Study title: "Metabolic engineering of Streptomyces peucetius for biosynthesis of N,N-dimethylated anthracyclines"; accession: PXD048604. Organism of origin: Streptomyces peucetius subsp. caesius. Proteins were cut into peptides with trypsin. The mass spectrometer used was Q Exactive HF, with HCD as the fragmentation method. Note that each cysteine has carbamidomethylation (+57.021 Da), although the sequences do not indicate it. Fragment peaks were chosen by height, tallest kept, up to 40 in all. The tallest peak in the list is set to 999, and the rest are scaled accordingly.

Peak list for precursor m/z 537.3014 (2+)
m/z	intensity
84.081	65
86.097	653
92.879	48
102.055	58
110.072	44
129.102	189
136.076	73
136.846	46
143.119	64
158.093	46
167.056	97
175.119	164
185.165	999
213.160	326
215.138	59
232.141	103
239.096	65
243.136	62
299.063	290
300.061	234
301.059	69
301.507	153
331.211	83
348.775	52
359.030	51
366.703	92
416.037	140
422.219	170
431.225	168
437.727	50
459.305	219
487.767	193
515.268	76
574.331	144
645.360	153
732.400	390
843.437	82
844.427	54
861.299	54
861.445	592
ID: VIESADKVGR (good)
Modifications: none
Elemental formula: C45H80N14O16
Calculated monoisotopic mass: 1072.5877 Da
Error: +0.5 ppm
Explained intensity: 70%
Bond coverage: 8 of 9
Observed mass: 1072.588 Da
Order not fixed by the main ion series: S4-A5
Interpreted peaks:
- a2+, 185.165
- imm. L/I, 86.097
- y8+, 861.445
- y7+, 732.400
- b2+, 213.160
- y4+, 459.305
- y9++, 487.767
- y8-H2O++, 422.219
- y8++, 431.225
- y1+, 175.119
- y5+, 574.331
- y2+, 232.141
- y7++, 366.703
- y3+, 331.211
- y8-H2O+, 843.437
- imm. K-NH3, 84.081
- int. IE, 243.136
- int. IE-CO, 215.138
- imm. E, 102.055
- y1-NH3+, 158.093